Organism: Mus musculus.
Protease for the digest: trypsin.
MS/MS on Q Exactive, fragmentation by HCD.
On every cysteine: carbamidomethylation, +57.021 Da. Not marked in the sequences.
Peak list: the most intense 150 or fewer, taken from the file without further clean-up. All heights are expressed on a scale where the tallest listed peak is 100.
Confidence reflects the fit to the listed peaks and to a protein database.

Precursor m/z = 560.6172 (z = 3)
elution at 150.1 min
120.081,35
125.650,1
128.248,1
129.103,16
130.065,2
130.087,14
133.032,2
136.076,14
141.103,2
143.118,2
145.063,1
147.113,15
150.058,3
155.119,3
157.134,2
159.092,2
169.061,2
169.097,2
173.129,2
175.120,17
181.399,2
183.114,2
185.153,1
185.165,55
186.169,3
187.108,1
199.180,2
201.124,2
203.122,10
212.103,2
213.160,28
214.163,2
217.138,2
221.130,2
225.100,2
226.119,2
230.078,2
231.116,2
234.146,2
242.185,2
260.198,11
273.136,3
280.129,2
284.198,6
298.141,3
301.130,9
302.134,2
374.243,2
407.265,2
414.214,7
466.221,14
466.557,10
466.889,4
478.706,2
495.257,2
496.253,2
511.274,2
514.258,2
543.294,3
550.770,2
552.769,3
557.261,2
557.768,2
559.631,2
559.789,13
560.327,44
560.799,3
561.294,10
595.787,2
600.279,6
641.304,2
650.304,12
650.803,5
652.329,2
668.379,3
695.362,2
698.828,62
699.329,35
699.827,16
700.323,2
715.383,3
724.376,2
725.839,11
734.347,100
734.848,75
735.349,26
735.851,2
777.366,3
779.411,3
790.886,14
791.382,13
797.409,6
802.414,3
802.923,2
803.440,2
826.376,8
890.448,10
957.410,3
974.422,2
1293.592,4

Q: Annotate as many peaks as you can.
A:
immonium F	120.081
immonium Y	136.076
int. AP-CO	141.103
immonium W	159.092
int. AP	169.097
y1	175.120
a2	185.165
a2 iso1	186.169
b2	213.160
b2 iso1	214.163
b3	284.198
y10 3+	466.221
y10 3+ iso1	466.557
y10 3+ iso2	466.889
y8 2+	557.261
y4	600.279
y9 2+	650.304
y9 2+ iso1	650.803
y10 2+	698.828
y10 2+ iso1	699.329
y10 2+ iso2	699.827
y10 2+ iso3	700.323
y11-NH3 2+	725.839
y11 2+	734.347
y11 2+ iso1	734.848
y11 2+ iso2	735.349
y11 2+ iso3	735.851
y12 2+	790.886
y12 2+ iso1	791.382
y6	826.376
y7	957.410

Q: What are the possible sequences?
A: VIAPWRMPEFYN(+0.98)R
Estimated probability: 98%
Also possible: none